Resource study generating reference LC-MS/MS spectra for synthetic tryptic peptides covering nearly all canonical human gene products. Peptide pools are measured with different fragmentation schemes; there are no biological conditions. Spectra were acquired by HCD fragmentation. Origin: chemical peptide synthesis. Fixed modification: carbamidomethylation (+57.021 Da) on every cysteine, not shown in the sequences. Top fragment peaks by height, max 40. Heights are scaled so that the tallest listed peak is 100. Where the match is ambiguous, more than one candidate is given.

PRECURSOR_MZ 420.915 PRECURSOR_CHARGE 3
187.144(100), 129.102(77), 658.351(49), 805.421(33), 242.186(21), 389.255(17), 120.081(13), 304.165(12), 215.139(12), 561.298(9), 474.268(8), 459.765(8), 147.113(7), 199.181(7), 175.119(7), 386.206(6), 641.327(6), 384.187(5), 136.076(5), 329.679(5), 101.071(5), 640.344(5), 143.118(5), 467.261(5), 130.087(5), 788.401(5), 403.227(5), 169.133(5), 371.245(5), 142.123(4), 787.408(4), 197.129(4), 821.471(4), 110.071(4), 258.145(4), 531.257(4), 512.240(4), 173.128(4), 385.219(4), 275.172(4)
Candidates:
* TILKFPSAQQK (0.99)
Molecular formula: C58H97N15O16
Measured neutral mass: 1259.723 Da
Stretches of unproven order: T1-I2
Ion assignments:
147.113,y1 +K
275.172,y2 +Q
403.227,y3 +Q
474.268,y4 +A
561.298,y5 +S
658.351,y6 +P
329.679,y6 2+
805.421,y7 +F
467.261,y8 2+ +K
215.139,b2 +TI
129.102,y1-H2O
130.087,y1-NH3
258.145,y2-NH3
385.219,y3-H2O
386.206,y3-NH3
640.344,y6-H2O
641.327,y6-NH3
787.408,y7-H2O
197.129,b2-H2O
187.144,a2
242.186,internal LK
384.187,internal PSAQ
389.255,internal LKF
101.071,imm(Q)
120.081,imm(F)